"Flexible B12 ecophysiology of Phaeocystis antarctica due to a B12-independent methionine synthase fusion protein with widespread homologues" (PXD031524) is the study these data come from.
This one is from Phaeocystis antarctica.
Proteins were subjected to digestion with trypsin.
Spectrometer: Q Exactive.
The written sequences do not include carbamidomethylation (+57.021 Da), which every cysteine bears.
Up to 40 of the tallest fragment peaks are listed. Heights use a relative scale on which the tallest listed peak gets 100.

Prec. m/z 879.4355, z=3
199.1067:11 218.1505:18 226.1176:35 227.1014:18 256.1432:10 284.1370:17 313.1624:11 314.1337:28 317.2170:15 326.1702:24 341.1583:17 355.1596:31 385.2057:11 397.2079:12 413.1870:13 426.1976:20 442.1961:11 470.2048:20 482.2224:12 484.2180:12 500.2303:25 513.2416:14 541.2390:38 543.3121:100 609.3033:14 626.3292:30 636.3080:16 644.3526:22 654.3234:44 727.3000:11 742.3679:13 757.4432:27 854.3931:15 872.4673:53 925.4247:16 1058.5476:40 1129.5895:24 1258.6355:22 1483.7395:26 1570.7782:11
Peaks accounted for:
ion	m/z
y5	543.3121
y8	872.4673
b6	654.3234
y9	1058.5476
b5	541.2390
PQ internal	226.1176
PQE internal	355.1596
a6	626.3292
PTD internal	314.1337
y7	757.4432
y13	1483.7395
PTDVS internal	500.2303
PEV internal	326.1702
y10	1129.5895
y11	1258.6355
y6	644.3526
b4	470.2048
PQEA internal	426.1976
y2	218.1505
PE internal	227.1014
b3	341.1583
PW internal	284.1370
b6-H2O	636.3080
y3	317.2170
a5	513.2416
y13²⁺	742.3679
PWEA internal	484.2180
PEVA internal	397.2079
PT internal	199.1067
a3	313.1624
y14	1570.7782
PQEAWD internal	727.3000
PW-CO internal	256.1432
Ranked matches:
#1 GPWEAIPTDVSPQEAWDLTPEVAK: 0.99
Modified residues: none
Share of listed intensity explained: 90%
Backbone bonds with an ion: 15 of 23
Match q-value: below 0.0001
Observed mass: 2635.285 Da